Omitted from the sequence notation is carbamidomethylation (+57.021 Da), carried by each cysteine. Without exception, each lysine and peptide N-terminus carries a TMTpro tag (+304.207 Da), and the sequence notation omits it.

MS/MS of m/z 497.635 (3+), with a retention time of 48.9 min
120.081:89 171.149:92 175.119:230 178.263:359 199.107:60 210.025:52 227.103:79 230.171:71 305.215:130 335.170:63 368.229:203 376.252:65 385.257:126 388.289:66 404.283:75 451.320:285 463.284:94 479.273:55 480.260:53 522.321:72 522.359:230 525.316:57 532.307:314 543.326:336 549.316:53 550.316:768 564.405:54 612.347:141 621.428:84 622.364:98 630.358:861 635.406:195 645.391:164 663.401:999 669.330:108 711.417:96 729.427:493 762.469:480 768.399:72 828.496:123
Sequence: ASSIVVSGTPIR [confident, 99%]
Modifications: only the fixed ones
Formula: C59[13C]7H116N16[15N]2O20
Theoretical neutral mass: 1489.8789 Da
Share of listed intensity explained: 75%
Backbone bonds with an ion: 9 of 11
Organism: Mus musculus
Stretches of unproven order: G8-T9, P10-I11
Identified fragments: 175.119 y1; 199.107 internal TP; 305.215 cleaved tag; 368.229 y3-17; 376.252 b1; 385.257 y3; 463.284 b2; 522.321 a3; 525.316 y5-18; 532.307 b3-18; 543.326 y5; 549.316 y11-18^2; 550.316 b3; 612.347 y6-18; 630.358 y6; 635.406 a4; 645.391 b4-18; 663.401 b4; 711.417 y7-18; 729.427 y7; 762.469 b5; 828.496 y8

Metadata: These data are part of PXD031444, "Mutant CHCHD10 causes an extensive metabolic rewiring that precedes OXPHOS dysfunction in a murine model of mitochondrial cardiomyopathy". Sample: Mus musculus. Digestion of the proteins employed trypsin. Fragmentation: HCD; instrument: Orbitrap Fusion Lumos.